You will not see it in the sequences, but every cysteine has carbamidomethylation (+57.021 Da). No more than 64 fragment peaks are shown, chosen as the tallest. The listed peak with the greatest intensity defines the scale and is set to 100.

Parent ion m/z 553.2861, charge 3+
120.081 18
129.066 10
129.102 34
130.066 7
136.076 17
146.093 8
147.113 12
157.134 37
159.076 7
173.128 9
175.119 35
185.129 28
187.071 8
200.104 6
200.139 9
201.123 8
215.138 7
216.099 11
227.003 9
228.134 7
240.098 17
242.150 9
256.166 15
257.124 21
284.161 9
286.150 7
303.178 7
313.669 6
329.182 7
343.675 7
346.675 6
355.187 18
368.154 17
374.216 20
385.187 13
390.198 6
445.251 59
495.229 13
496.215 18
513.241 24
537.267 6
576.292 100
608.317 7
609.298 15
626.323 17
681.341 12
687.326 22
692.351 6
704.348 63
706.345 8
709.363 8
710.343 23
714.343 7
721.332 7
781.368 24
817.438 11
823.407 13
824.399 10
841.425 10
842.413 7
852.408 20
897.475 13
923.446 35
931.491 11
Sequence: QQQQLTNLQMAAQR
Match probability: 99%
Modifications: none
Elemental formula: C67H116N24O23S
Calculated monoisotopic mass: 1656.8366 Da
Precursor error: -0.1 ppm
Explained intensity: 60%
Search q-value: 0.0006
Protein: Isoform 2 of Poly(U)-binding-splicing factor PUF60 (PUF60, Q9UHX1-2)
Organism: Homo sapiens
Termini: one end was not made by the enzyme
Assigned peaks:
120.081 18 unknown
129.066 10 unknown
129.102 34 unknown
130.066 7 unknown
136.076 17 unknown
146.093 8 unknown
147.113 12 unknown
157.134 37 unknown
159.076 7 unknown
173.128 9 unknown
175.119 35 y1
185.129 28 unknown
187.071 8 unknown
200.104 6 int. AQ
200.139 9 int. NL-CO
201.123 8 unknown
215.138 7 int. LT
216.099 11 int. TN
227.003 9 unknown
228.134 7 int. NL
240.098 17 b2-NH3
242.150 9 int. QL
256.166 15 unknown
257.124 21 b2
284.161 9 unknown
286.150 7 y2-NH3
303.178 7 y2
313.669 6 unknown
329.182 7 int. LTN
343.675 7 unknown
346.675 6 unknown
355.187 18 unknown
368.154 17 b3-NH3
374.216 20 y3
385.187 13 b3
390.198 6 unknown
445.251 59 y4
495.229 13 b4-H2O
496.215 18 b4-NH3
513.241 24 b4
537.267 6 unknown
576.292 100 y5
608.317 7 b5-H2O
609.298 15 b5-NH3
626.323 17 b5
681.341 12 unknown
687.326 22 y6-NH3
692.351 6 y12-H2O^2
704.348 63 y6
706.345 8 unknown
709.363 8 b6-H2O
710.343 23 b6-NH3
714.343 7 unknown
721.332 7 unknown
781.368 24 unknown
817.438 11 y7
823.407 13 b7-H2O
824.399 10 b7-NH3
841.425 10 b7
842.413 7 unknown
852.408 20 unknown
897.475 13 unknown
923.446 35 unknown
931.491 11 y8

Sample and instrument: Source species: Homo sapiens. The peptides come from proteins digested with trypsin. Acquisition details: instrument Orbitrap Exploris 480, fragmentation HCD.